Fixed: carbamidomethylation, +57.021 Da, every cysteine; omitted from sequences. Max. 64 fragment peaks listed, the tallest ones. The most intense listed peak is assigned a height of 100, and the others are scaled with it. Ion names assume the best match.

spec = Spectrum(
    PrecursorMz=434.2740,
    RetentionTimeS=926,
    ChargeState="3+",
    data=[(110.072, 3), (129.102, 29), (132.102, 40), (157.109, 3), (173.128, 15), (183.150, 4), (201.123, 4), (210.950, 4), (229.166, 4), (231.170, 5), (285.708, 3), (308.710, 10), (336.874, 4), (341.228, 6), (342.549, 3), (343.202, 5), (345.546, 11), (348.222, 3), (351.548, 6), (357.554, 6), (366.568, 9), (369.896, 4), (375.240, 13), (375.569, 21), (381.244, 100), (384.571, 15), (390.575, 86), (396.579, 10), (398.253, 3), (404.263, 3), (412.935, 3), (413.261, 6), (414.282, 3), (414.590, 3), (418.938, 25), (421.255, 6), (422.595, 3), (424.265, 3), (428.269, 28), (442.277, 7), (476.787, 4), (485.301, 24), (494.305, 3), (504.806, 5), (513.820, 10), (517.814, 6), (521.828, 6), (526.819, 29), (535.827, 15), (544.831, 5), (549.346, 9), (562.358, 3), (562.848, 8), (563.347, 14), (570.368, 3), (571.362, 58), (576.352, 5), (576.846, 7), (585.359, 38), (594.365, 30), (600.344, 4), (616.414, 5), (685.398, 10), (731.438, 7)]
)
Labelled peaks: y1 +L = 132.102, y2 +V = 231.170, y5 +RKT = 616.414, y5 2+ = 308.710, y6 +D = 731.438, b3 +RIA = 341.228, b4 +T = 442.277, b5 +K = 570.368, b6 +D = 685.398, b6 2+ = 343.202, b7 2+ +R = 421.255, b8 2+ +K = 485.301, b9 2+ +T = 535.827, b10 2+ +V = 585.359, b4-H2O = 424.265, b8-NH3 2+ = 476.787, b9-H2O 2+ = 526.819, b10-H2O 2+ = 576.352, b10-NH3 2+ = 576.846, a4 = 414.282, parent-H2O 3+ = 428.269
Best candidate: RIATKDRKTVL (prob. 0.99)
Mods: none
Protein's organism: Homo sapiens

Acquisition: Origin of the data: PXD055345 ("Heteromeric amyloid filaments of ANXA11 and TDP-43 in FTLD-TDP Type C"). The analysed material came from Homo sapiens. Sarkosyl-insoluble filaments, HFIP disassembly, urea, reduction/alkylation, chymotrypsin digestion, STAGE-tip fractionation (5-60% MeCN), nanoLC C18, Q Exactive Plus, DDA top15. Conditions of this sample: material: prefrontal cortex, sarkosyl-insoluble filament extract; clinical group: FTLD-TDP type C; extract: sarkosyl-insoluble, chymotrypsin digest; fraction: 4. Protease for the digest: chymotrypsin. Spectra were recorded on Q Exactive Plus using HCD fragmentation.